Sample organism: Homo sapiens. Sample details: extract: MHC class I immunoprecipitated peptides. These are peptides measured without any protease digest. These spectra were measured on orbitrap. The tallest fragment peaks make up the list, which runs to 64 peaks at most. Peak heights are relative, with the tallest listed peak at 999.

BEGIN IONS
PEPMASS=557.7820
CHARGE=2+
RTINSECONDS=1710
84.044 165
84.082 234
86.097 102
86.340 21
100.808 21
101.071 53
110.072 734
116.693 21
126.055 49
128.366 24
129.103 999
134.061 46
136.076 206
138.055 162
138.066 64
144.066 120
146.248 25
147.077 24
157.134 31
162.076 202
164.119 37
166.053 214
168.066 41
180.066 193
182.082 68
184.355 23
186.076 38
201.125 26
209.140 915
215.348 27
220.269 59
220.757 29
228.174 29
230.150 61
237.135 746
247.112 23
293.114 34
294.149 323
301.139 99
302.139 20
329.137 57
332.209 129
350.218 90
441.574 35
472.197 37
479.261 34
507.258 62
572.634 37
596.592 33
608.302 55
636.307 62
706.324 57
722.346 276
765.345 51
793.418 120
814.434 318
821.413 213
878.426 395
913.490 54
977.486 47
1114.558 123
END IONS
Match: HVIEEGGVKM[+15.9949]
Match confidence: almost certain, 99%
Runners-up: n/a
Modified residues: oxidation on M10; Precursor mass error: +0.5 ppm; Matched intensity: 64%; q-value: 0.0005; Source protein: Neuronal-specific septin-3 (SEPTIN3, Q9UH03); Species: Homo sapiens; Order not fixed by the main ion series: none
Labelled peaks: a2 at 209.14; b2 at 237.14; imm H at 110.07; y8 at 878.43; y2 at 294.15; y8-CH4SO at 814.43; b7 at 722.35; imm K-NH3 at 84.08; y1 at 166.05; b8 at 821.41; imm E-H2O at 84.04; b3-H2O at 332.21; parent at 1114.56; a8 at 793.42; imm L/I at 86.10; b3 at 350.22; y5 at 507.26; y6 at 636.31; y2-CH4SO at 230.15; b5 at 608.30; y7 at 765.35; y9 at 977.49; b4 at 479.26